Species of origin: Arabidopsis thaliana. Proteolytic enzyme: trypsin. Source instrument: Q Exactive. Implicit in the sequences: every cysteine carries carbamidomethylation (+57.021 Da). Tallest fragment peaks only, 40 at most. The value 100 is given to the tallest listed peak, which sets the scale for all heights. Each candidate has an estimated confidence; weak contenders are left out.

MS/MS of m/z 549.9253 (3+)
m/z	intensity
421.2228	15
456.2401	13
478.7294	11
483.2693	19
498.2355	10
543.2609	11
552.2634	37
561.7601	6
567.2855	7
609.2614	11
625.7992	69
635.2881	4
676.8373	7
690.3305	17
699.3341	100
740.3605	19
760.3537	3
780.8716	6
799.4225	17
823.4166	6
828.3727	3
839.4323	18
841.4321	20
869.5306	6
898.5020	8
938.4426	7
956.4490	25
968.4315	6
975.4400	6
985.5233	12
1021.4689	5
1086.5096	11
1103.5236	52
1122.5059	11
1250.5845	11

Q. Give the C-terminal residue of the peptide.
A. Lysine, K.

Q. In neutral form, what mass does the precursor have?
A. By the relation M = (m/z − 1.00728) × 3, M is 1646.754 Da.

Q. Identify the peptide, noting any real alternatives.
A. SYFFFDGRHNTEK, 0.99

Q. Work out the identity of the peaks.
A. 421.22 y7++ | 478.73 y8++ | 543.26 y9-H2O++ | 552.26 y9++ | 625.80 y10++ | 690.33 y11-H2O++ | 699.33 y11++ | 780.87 y12++ | 823.42 y7-H2O | 841.43 y7 | 938.44 y8-H2O | 956.45 y8 | 1086.51 y9-NH3 | 1103.52 y9 | 1250.58 y10

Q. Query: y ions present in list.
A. y7, y8, y9, y10, y11 and y12.

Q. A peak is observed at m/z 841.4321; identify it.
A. That peak, m/z 841.4321, is y7: the last 7 residues (GRHNTEK), charge 1+.

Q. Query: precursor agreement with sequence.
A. Theory gives m/z 549.9232; the error is then +3.8 ppm.

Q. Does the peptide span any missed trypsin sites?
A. The chain stayed uncut after R8, which makes 1.